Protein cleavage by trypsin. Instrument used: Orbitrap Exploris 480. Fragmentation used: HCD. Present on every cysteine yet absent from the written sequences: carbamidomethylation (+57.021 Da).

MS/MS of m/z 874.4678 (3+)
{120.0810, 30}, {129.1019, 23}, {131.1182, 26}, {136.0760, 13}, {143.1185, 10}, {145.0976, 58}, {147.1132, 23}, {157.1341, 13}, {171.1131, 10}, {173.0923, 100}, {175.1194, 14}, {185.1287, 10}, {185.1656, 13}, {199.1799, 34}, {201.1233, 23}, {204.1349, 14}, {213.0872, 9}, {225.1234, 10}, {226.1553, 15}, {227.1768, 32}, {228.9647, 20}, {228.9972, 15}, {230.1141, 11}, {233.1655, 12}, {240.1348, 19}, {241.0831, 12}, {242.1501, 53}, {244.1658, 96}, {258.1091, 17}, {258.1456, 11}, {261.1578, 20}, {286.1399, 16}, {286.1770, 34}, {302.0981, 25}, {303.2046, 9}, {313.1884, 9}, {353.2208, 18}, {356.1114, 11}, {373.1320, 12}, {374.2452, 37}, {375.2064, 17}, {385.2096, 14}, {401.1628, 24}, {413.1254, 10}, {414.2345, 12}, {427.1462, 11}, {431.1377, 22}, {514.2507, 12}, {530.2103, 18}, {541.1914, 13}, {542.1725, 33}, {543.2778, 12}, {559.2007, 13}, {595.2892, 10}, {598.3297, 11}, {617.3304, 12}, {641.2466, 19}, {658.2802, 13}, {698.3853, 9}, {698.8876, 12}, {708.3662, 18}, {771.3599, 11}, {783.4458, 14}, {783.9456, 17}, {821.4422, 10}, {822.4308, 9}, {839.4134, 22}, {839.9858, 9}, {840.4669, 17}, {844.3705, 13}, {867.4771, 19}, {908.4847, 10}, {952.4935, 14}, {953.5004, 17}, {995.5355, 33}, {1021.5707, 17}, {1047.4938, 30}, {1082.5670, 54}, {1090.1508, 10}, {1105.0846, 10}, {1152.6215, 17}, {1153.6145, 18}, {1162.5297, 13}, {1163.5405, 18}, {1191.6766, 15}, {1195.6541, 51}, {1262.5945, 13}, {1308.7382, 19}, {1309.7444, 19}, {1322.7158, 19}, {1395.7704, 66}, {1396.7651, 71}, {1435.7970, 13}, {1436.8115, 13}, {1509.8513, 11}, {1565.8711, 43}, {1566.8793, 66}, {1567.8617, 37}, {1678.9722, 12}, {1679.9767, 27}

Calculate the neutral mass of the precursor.
It comes to 2620.382 Da, via (m/z − 1.00728) × 3.

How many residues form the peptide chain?
Its length is 25 residues.

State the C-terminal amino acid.
Lysine (K)

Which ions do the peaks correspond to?
mz,ion
147.1132,y1 +K
244.1658,y2 +P
375.2064,y3 +M
617.3304,y5 +EL
867.4771,y7 +HL
995.5355,y9 +GA
1082.5670,y10 +S
1195.6541,y11 +L
598.3297,y11^2
1308.7382,y12 +I
1395.7704,y13 +S
698.3853,y13^2
1565.8711,y15 +GI
783.4458,y15^2
1678.9722,y16 +I
839.9858,y16^2
173.0923,b2 +TA
286.1770,b3 +I
414.2345,b4 +Q
543.2778,b5 +E
844.3705,b8 +DAD
129.1019,y1-H2O
226.1553,y2-H2O
145.0976,a2
240.1348,internal GIS-H2O
258.1456,internal GIS
286.1399,internal ADV
302.0981,internal DAD
313.1884,internal AIQ
385.2096,internal DVIG
698.8876,y13^2 isotope
783.9456,y15^2 isotope
1309.7444,y12 isotope
1396.7651,y13 isotope
1566.8793,y15 isotope

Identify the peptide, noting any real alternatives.
TAIQEDADVIGISILSGAHLELMPK (confidence 99%)

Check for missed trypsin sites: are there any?
It has none.

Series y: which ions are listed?
y1, y2, y3, y5, y7, y9, y10, y11, y12, y13, y15 and y16.

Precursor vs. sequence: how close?
The theoretical value, m/z 874.4667, yields a relative error of +1.3 ppm.

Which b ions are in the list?
b2, b3, b4, b5 and b8.